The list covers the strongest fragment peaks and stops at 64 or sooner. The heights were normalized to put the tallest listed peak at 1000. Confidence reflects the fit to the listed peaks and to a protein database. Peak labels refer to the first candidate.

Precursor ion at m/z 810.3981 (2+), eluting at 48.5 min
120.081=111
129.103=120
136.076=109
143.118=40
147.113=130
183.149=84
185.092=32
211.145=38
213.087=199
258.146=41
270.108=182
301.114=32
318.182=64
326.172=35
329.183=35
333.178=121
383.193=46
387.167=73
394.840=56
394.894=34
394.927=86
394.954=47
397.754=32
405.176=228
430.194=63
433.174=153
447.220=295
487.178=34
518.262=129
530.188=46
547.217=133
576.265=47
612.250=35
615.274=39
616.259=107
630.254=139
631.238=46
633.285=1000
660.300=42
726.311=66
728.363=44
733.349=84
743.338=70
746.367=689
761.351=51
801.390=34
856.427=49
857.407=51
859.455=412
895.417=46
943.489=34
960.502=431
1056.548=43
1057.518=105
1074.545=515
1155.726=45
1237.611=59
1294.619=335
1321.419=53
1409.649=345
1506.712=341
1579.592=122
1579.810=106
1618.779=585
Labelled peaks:
147.113 → y1
333.178 → y3
447.220 → y4
576.265 → y5
633.285 → y6
746.367 → y7
859.455 → y8
960.502 → y9
1074.545 → y10
1237.611 → y11
1294.619 → y12
1409.649 → y13
1506.712 → y14
211.145 → b2
326.172 → b3
383.193 → b4
660.300 → b6
761.351 → b7
129.103 → y1-H2O
258.146 → y2-H2O
430.194 → y4-NH3
615.274 → y6-H2O
616.259 → y6-NH3
728.363 → y7-H2O
1057.518 → y10-NH3
743.338 → b7-H2O
856.427 → b8-H2O
857.407 → b8-NH3
183.149 → a2
733.349 → a7
801.390 → parent-H2O(2+)
185.092 → int PD-CO
213.087 → int PD
270.108 → int PDG
301.114 → int GEN
329.183 → int NTL
433.174 → int PDGY
547.217 → int PDGYN
136.076 → Imm-Y
Top hit: LPDGYNTLIGENGEK
Reliability: 0.99
Elemental formula: C70H110N18O26 | Error: -1.4 ppm | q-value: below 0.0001 | Protein: ABC transporter ATP-binding protein (FUT82_14275, A0A0B7GXR8) | Position in protein: 460-474 | Precursor neutral mass: 1618.782 Da | Order taken from the database: G13-E14

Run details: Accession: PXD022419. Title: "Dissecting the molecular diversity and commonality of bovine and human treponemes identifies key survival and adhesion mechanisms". Sample conditions: organism: Treponema phagedenis; material: cell pellet. The digestion used trypsin. Instrument of acquisition: Q Exactive.